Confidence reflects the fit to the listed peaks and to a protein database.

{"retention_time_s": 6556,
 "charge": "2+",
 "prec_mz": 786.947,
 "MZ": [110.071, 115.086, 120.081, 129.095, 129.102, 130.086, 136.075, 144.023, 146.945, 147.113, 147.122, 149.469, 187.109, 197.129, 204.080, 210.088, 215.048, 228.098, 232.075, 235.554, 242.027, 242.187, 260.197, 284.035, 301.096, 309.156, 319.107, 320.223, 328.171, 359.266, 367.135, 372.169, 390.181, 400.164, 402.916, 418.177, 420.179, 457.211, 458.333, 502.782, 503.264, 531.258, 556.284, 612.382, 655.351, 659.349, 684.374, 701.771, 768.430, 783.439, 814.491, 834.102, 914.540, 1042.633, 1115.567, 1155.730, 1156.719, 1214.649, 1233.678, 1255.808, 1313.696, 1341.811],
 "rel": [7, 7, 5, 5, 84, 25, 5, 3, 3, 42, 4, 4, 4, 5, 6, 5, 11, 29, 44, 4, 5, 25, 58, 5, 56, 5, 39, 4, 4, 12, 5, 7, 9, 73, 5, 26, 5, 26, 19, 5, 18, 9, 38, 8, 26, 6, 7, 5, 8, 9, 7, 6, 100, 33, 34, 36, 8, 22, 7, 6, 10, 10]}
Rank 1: AC[Carbamidomethyl]SVLKPVMEVVLK
Estimated confidence: very strong, 99%
Lower-ranked matches: none
PTMs: carbamidomethylation on C2
Monoisotopic mass: 1571.8779 Da
Intensity explained: 79%
Backbone bonds with an ion: 9 of 13
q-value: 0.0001
Precursor neutral mass: 1571.879 Da
What each peak is:
mz,ion
129.102,y1-18
130.086,y1-17
147.113,y1
187.109,internal SV
197.129,internal PV
204.080,a2
232.075,b2
242.187,y2-18
260.197,y2
301.096,b3-18
319.107,b3
328.171,internal PVM
359.266,y3
390.181,a4
400.164,b4-18
418.177,b4
457.211,internal PVME
458.333,y4
503.264,a5
531.258,b5
556.284,internal PVMEV
655.351,internal PVMEVV
659.349,b6
914.540,y8
1042.633,y9
1115.567,b10
1155.730,y10
1313.696,b12
1341.811,y12

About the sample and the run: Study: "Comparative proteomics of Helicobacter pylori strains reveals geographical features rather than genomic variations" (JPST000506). The proteins had been digested by trypsin.